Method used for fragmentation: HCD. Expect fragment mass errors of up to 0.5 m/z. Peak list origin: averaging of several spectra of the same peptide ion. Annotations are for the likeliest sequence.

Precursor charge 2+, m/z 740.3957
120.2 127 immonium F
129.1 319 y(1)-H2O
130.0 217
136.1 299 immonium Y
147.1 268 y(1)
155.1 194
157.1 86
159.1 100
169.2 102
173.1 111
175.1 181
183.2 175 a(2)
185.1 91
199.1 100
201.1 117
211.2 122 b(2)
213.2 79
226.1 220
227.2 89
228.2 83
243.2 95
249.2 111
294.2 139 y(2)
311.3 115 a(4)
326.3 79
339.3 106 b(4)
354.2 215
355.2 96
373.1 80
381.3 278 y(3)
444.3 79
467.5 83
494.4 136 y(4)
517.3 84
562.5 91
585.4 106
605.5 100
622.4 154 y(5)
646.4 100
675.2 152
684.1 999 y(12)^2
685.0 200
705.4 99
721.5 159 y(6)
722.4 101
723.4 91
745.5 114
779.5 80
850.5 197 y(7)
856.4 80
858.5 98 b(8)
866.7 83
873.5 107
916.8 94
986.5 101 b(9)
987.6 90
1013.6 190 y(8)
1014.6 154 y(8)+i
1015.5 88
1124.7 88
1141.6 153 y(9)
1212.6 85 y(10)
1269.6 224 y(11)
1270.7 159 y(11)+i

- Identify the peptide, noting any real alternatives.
  IPGAQYEVQISFK
Posterior probability: 0.99
Not ruled out: none

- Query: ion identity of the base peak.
  m/z 684.1 represents y(12)^2, namely the last 12 residues (PGAQYEVQISFK), charge 2+.